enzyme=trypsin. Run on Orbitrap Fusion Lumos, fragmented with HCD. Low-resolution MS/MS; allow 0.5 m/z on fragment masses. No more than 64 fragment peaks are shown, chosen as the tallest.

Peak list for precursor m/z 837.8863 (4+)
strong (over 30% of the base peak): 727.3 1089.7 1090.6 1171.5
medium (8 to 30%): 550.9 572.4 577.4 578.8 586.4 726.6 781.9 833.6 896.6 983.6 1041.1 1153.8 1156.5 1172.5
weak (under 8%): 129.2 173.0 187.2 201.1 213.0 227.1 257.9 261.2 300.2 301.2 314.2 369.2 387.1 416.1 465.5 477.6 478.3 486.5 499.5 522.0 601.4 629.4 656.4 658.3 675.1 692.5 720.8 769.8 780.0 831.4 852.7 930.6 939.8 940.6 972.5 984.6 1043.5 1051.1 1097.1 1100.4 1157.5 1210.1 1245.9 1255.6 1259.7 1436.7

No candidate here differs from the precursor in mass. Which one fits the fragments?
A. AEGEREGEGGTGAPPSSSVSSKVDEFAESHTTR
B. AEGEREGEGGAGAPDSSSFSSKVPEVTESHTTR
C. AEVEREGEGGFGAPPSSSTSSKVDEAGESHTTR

Chosen: B (AEGEREGEGGAGAPDSSSFSSKVPEVTESHTTR).

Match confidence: 99%
Annotated peaks: 1089.7: y20 2+, 1171.5: b13, 550.9: b12 2+, 1172.5: b13 13C, 586.4: b13 2+, 833.6: precursor-H2O 4+, 578.8: y10 2+, 1156.5: y10, 1153.8: y22 2+, 896.6: y16 2+ or b19 2+, 577.4: b13-H2O 2+, 983.6: y18 2+ or b21 2+, 1041.1: y19 2+, 831.4: y7, 1097.1: b23 2+, 1100.4: b12, 1157.5: y10 13C, 1043.5: b11, 201.1: b2, 930.6: y8, 1210.1: b25 2+, 972.5: b10, 416.1: y7 2+, 1255.6: y11, 173.0: a2, 1259.7: b26 2+, 601.4: y5, 387.1: b4